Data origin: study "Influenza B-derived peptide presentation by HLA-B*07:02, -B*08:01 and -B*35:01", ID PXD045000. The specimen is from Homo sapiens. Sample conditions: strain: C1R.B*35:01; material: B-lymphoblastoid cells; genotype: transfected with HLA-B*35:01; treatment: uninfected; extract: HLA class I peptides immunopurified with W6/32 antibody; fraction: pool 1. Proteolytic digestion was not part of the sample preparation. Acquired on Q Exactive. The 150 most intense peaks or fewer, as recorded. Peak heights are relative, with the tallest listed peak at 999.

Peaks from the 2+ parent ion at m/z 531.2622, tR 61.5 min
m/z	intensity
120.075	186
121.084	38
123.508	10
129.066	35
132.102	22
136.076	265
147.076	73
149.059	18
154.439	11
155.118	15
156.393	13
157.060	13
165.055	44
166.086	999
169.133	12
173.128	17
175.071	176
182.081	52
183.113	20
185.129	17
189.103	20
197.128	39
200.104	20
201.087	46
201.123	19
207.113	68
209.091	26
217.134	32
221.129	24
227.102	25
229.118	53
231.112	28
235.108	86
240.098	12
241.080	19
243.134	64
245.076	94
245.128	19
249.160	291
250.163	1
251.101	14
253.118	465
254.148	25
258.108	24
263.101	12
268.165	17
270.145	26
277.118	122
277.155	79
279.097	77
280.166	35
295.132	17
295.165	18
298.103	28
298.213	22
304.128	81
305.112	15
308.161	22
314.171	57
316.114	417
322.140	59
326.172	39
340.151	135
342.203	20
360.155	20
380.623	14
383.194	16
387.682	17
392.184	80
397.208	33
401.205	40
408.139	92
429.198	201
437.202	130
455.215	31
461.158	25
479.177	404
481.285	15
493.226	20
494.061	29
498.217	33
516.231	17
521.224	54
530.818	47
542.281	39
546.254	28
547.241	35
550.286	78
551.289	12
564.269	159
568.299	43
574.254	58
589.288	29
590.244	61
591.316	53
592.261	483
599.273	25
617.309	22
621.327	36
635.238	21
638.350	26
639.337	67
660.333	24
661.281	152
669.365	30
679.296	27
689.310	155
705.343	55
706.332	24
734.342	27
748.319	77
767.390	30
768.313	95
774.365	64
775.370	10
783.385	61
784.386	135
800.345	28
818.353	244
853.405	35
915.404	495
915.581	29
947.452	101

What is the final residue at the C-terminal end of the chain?
Phenylalanine, symbol F.

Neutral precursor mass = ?
Result 1060.510 Da; calc: (m/z − 1.00728) × 2.

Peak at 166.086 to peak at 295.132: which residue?
It works out to 129.046, which fits glutamate (E) (residue mass 129.043).

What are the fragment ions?
y1 +F = 166.086; y2 +E = 295.132; b2 +EP = 227.102; b3 +V = 326.172; b4 +E = 455.215; b5 +L = 568.299; b6 +A = 639.337; b7 +Q = 767.390; y2-H2O = 277.118; b2-H2O = 209.091; b3-H2O = 308.161; b4-H2O = 437.202; b5-H2O = 550.286; b6-H2O = 621.327; b5-H2O M+1 = 551.289

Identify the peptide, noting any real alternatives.
1) EPVELAQEF - 99%